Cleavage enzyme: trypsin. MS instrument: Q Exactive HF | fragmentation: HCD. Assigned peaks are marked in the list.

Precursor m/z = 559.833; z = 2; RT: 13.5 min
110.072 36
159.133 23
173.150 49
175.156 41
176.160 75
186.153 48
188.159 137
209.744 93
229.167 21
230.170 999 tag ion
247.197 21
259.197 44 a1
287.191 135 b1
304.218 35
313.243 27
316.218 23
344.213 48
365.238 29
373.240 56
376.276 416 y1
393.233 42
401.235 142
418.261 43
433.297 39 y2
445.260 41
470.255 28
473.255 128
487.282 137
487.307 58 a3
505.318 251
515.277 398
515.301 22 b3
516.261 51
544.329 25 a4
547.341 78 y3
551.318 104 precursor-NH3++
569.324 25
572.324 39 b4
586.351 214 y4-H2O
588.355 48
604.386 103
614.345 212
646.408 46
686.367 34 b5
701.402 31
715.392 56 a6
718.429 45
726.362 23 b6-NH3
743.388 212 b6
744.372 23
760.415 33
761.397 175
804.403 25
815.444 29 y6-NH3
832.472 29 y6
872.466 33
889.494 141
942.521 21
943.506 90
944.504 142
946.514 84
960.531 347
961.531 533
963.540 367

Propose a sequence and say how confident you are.
(+229.16)-GIDGNGK(+229.16), probability 0.90

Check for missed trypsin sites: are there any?
Missed sites: 0.

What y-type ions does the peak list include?
y1, y2, y3 and y6.

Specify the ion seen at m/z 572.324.
At m/z 572.324 the ion is b4, which denotes the first 4 residues (GIDG), charge 1+.